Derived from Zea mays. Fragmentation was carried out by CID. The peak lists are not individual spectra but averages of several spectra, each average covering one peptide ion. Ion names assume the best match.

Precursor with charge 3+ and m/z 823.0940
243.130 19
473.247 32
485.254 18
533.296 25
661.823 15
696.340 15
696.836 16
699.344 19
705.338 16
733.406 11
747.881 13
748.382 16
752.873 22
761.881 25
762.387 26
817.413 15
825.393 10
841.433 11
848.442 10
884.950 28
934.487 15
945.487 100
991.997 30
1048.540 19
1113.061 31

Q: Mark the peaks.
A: y5 (533.296), y7 (733.406), y8 (848.442), y9 (945.487), y9 2+ (473.247), y16 2+ (841.433), y17 2+ (884.950), y18 2+ (934.487), y19 2+ (991.997), y20 2+ (1048.540), y21 2+ (1113.061), b2 (243.130), b4 (485.254), b6 (699.344), b12 2+ (661.823), b13 2+ (705.338), b14 2+ (761.881), b13-H2O 2+ (696.340), b14-H2O 2+ (752.873), precursor-NH3 3+ (817.413), b13-H2O 2+ iso1 (696.836), b14 2+ iso1 (762.387)

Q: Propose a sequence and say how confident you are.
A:
- LEELDVSANHLTSLPDSIGSLTR: very high

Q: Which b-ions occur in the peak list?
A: b2, b4, b6, b12, b13 and b14.